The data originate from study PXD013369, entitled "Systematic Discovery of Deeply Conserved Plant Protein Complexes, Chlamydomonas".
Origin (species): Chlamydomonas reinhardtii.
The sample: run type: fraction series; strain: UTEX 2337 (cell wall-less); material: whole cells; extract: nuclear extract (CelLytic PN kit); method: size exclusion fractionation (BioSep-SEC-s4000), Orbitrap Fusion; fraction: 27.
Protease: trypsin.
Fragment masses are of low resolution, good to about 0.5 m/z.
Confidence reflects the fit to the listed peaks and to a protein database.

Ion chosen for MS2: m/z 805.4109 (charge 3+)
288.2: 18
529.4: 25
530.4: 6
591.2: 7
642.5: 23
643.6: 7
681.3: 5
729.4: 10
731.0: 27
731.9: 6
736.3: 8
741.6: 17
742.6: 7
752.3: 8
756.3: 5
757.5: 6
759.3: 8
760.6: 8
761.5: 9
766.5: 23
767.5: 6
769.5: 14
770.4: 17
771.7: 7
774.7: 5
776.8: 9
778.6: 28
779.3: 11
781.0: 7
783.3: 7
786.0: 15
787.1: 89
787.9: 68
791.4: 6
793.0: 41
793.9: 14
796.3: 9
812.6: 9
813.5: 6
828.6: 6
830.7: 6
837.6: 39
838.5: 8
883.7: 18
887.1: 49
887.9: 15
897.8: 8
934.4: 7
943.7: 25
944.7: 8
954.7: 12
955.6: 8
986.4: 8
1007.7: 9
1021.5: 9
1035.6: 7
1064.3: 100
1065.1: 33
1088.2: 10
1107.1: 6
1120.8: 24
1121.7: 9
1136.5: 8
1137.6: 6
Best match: ADEGAFSDLDDPQVAAAVLQLIR (secure, 99%)
Modifications: none
Molecular formula: C105H168N28O37
Backbone bonds with an ion: 13 of 22
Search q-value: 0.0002
Organism: Chlamydomonas reinhardtii
Peak annotations: y4 (529.4), y5 (642.5), y6 (741.6), y7 (812.6), y8 (883.7), y9 (954.7), y18^2 (986.4), b10 (1021.5), b11 (1136.5), b13^2 (681.3), b14^2 (731.0), b15^2 (766.5), b17^2 (837.6), b18^2 (887.1), b19^2 (943.7), b20^2 (1007.7), b21^2 (1064.3), b22^2 (1120.8), y10-18 (1035.6), b15-18^2 (757.5), b16-18^2 (793.0), y2 or a3 (288.2), y4 13C (530.4), y5 13C (643.6), y6 13C (742.6), y7 13C (813.5), y9 13C (955.6), b11 13C (1137.6)